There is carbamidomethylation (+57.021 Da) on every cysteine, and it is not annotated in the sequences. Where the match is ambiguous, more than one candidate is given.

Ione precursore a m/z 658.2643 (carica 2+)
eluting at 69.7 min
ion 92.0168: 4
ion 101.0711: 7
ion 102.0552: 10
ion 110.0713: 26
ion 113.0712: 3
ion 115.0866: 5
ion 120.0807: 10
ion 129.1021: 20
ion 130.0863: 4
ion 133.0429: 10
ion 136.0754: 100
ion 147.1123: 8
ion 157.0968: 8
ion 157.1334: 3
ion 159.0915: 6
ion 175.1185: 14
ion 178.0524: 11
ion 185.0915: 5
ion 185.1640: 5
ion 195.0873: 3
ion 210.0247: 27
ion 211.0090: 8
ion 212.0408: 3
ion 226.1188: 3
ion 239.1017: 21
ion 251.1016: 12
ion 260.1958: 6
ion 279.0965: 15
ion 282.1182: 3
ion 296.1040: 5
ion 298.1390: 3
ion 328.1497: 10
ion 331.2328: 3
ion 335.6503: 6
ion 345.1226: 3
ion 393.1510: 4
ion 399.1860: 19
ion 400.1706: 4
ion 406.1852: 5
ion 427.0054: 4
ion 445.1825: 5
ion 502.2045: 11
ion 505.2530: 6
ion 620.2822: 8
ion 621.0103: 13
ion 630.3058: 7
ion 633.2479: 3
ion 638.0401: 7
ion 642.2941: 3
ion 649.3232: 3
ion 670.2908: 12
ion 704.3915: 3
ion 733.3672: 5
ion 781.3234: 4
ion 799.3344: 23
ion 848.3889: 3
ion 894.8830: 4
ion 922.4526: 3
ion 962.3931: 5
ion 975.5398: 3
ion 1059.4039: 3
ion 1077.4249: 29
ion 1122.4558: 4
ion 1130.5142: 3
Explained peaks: 239.1017 -> y2 | 195.0873 -> b2 | 282.1182 -> b3 | 445.1825 -> b4 | 502.2045 -> b5 | 670.2908 -> b7 | 335.6503 -> b7 2+ | 799.3344 -> b8 | 400.1706 -> b8 2+ | 962.3931 -> b9 | 1077.4249 -> b10 | 781.3234 -> b8-H2O | 1059.4039 -> b10-H2O | 642.2941 -> a7 | 226.1188 -> int. GPA | 251.1016 -> int. SY | 279.0965 -> int. YD | 298.1390 -> int. PAE | 102.0552 -> immonium E | 110.0713 -> immonium H | 136.0754 -> immonium Y
Putative peptide: HGSYGPAEYDYG
Conf.: high
Formula: C59H74N14O21
Monoisotopic mass: 1314.5153 Da
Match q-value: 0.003
Taxon: Homo sapiens
Specificity: one end was not made by the enzyme
Order taken from the database: H1-G2, P6-A7, Y11-G12

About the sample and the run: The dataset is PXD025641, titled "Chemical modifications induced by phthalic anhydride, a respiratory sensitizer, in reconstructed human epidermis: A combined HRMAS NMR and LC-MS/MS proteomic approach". Organism(s): Homo sapiens. Recorded for this sample: material: reconstructed human epidermis. The digest was prepared with trypsin. The data come from Q Exactive HF.